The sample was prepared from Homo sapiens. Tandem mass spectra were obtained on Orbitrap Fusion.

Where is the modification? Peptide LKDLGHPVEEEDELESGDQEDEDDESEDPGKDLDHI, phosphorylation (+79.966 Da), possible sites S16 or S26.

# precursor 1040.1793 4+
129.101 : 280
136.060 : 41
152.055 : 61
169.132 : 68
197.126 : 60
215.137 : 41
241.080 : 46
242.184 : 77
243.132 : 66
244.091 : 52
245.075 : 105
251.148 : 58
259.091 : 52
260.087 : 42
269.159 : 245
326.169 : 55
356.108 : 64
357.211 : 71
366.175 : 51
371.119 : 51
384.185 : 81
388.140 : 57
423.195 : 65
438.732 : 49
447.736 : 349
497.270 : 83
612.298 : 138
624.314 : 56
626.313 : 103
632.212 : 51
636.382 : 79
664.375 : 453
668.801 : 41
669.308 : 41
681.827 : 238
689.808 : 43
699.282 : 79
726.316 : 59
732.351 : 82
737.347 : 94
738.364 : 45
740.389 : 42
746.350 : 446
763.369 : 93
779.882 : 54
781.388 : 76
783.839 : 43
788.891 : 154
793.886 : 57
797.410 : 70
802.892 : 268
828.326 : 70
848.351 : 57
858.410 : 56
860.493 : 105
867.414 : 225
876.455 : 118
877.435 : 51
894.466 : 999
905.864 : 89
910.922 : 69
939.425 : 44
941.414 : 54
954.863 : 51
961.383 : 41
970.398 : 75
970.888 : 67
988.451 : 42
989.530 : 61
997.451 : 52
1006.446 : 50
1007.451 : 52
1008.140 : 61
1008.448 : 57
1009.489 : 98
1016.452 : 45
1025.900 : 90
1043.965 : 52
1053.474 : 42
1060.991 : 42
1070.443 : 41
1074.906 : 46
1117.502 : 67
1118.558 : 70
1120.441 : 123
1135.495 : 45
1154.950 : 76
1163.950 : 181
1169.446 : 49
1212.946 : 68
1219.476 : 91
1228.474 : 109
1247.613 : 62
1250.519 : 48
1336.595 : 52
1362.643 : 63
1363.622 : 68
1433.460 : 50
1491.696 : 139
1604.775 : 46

The modified site is S26, giving LKDLGHPVEEEDELESGDQEDEDDES[+79.9663]EDPGKDLDHI. On the basis of b16++ at 910.922, b17++ at 939.425 and y16++ at 954.863, the site that fits is S26, not S16.

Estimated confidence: 99%
Ions assigned: y2 at 269.159, y3 at 384.185, y4 at 497.270, y5 at 612.298, y6 at 740.389, y7 at 797.410, y8 at 894.466, y8++ at 447.736, y9 at 1009.489, y16++ at 954.863, y21++ at 1212.946, b2 at 242.184, b3 at 357.211, b6 at 664.375, b8 at 860.493, b9 at 989.530, b11 at 1247.613, b11++ at 624.314, b12 at 1362.643, b12++ at 681.827, b13 at 1491.696, b13++ at 746.350, b14 at 1604.775, b14++ at 802.892, b15++ at 867.414, b16++ at 910.922, b17++ at 939.425, b19++ at 1060.991, y2-H2O at 251.148, y3-H2O at 366.175, y8-H2O at 876.455, y8-NH3 at 877.435, y8-H2O++ at 438.732, y12-H3PO4 at 1336.595, y12-H3PO4++ at 668.801, y13-H3PO4++ at 726.316, y14-H3PO4++ at 783.839, y15-H3PO4++ at 848.351, y16-H3PO4++ at 905.864, y17-H3PO4++ at 970.398, y20-H3PO4++ at 1120.441, y21-H3PO4++ at 1163.950, y22-H3PO4++ at 1228.474, b13-H2O++ at 737.347, b14-H2O++ at 793.886, b15-H2O++ at 858.410, b18-NH3++ at 988.451, a6 at 636.382, int PV-CO at 169.132, int PV at 197.126, int EL-CO at 215.137, int EE-H2O at 241.080, int EL at 243.132, int DQ at 244.091, int ED at 245.075, int EE at 259.091, int SGD at 260.087, int PVE at 326.169, int SGDQ at 388.140, int DLGH at 423.195, int PGKDLD at 626.313, int PVEEED at 699.282, y12-H3PO4++ 13C at 669.308, y17-H3PO4++ 13C at 970.888